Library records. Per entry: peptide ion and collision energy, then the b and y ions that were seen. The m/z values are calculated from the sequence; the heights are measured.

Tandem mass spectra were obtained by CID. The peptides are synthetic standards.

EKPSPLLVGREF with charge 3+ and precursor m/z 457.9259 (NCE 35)
166.086, 0.04 = y1
258.145, 0.08 = b2
304.164, 0.47 = y5++
326.687, 0.05 = b6++
360.706, 0.24 = y6++
383.229, 0.29 = b7++
432.763, 0.46 = b8++
442.230, 0.02 = b4
451.230, 0.02 = y3
508.251, 1.00 = y4
509.290, 0.29 = y9++
539.282, 0.02 = b5
557.816, 0.04 = y10++
603.846, 0.11 = b11++
607.320, 0.62 = y5
652.366, 0.12 = b6
720.404, 0.10 = y6
765.451, 0.15 = b7

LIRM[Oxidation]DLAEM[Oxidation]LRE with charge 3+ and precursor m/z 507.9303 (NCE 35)
148.060, 0.03 = y1
227.175, 0.05 = b2
282.644, 0.03 = y4++
304.162, 0.17 = y2
323.173, 0.14 = b5++
347.165, 0.23 = y5++
379.715, 0.37 = b6++
382.684, 0.23 = y6++
383.277, 0.14 = b3
415.234, 0.29 = b7++
417.246, 0.28 = y3
439.226, 0.05 = y7++
479.755, 0.23 = b8++
530.312, 0.03 = b4
553.273, 0.26 = b9++
564.281, 0.46 = y4
570.257, 0.02 = y9++
609.815, 0.10 = b10++
645.339, 0.40 = b5
648.308, 0.27 = y10++
687.865, 1.00 = b11++
693.324, 0.71 = y5
704.850, 0.08 = y11++
758.423, 0.25 = b6
764.361, 0.57 = y6
829.460, 0.20 = b7
877.445, 0.02 = y7
958.503, 0.02 = b8

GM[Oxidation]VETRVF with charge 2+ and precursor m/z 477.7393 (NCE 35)
166.086, 0.30 = y1
205.064, 0.56 = b2
265.155, 0.15 = y2
304.133, 0.31 = b3
345.666, 0.17 = b6++
375.711, 0.03 = y6++
395.200, 0.51 = b7++
421.256, 0.23 = y3
433.175, 0.23 = b4
449.229, 0.09 = y7++
522.303, 0.45 = y4
534.223, 0.07 = b5
651.346, 0.91 = y5
690.324, 0.30 = b6
750.414, 1.00 = y6
789.392, 0.77 = b7

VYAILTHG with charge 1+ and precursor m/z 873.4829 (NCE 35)
263.139, 0.04 = b2
314.146, 0.43 = y3
334.176, 0.14 = b3
427.230, 0.33 = y4
447.260, 0.18 = b4
540.314, 0.30 = y5
560.344, 0.15 = b5
611.351, 0.27 = y6
661.392, 0.23 = b6
774.414, 0.04 = y7
798.451, 1.00 = b7

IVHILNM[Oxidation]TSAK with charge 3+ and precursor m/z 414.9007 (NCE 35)
147.113, 0.08 = y1
175.613, 0.08 = b3++
213.160, 0.15 = b2
218.150, 0.05 = y2
277.136, 0.08 = y5++
288.697, 0.10 = b5++
305.182, 0.27 = y3
334.158, 0.18 = y6++
345.719, 0.12 = b6++
350.219, 0.15 = b3
390.700, 0.15 = y7++
406.230, 1.00 = y4
447.242, 0.10 = y8++
463.303, 0.18 = b4
469.760, 0.05 = b8++
513.276, 0.08 = b9++
515.771, 0.27 = y9++
548.795, 0.12 = b10++
553.265, 0.18 = y5
565.305, 0.32 = y10++
576.387, 0.15 = b5
667.308, 0.18 = y6
690.430, 0.10 = b6